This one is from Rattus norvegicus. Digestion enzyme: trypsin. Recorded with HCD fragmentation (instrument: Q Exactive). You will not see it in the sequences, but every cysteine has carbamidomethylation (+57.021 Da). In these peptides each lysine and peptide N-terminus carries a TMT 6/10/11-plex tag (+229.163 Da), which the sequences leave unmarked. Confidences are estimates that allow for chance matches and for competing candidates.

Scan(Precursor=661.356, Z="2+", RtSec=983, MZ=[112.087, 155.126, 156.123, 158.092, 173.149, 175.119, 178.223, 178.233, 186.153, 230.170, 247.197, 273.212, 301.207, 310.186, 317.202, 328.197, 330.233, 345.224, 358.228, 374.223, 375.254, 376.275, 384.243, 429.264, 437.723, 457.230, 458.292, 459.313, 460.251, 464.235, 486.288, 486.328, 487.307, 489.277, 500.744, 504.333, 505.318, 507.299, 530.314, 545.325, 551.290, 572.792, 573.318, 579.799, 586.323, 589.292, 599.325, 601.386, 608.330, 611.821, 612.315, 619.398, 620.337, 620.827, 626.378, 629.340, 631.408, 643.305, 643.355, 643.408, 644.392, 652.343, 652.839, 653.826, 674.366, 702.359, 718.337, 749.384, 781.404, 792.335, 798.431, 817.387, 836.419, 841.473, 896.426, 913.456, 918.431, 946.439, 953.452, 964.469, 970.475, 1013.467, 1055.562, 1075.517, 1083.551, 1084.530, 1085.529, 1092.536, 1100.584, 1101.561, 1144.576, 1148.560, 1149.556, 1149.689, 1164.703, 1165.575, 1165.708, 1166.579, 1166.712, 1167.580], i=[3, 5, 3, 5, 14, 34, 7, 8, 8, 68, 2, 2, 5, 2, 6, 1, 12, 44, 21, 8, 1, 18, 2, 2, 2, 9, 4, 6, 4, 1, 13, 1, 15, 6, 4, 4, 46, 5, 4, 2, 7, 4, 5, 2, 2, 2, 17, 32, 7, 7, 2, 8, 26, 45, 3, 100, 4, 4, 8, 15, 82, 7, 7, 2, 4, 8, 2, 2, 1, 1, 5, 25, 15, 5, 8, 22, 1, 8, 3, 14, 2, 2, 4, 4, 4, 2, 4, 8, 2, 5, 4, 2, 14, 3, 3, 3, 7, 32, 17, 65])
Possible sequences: {"QQSEDEK": "confident"}
Calculated mass: 1320.6927 Da | Matched intensity: 27% | Source protein: Ubiquitin carboxyl-terminal hydrolase 19 (Usp19, Q6J1Y9) | Precursor neutral mass: 1320.697 Da
Peak assignments: 376.28 y1, 505.32 y2, 749.38 y4, 836.42 y5, 964.47 y6, 358.23 b1, 486.29 b2, 573.32 b3, 702.36 b4, 817.39 b5, 946.44 b6, 487.31 y2-H2O, 330.23 a1, 458.29 a2, 545.33 a3, 674.37 a4, 918.43 a6, 652.34 p-H2O++, 652.84 p-NH3++, 230.17 whole tag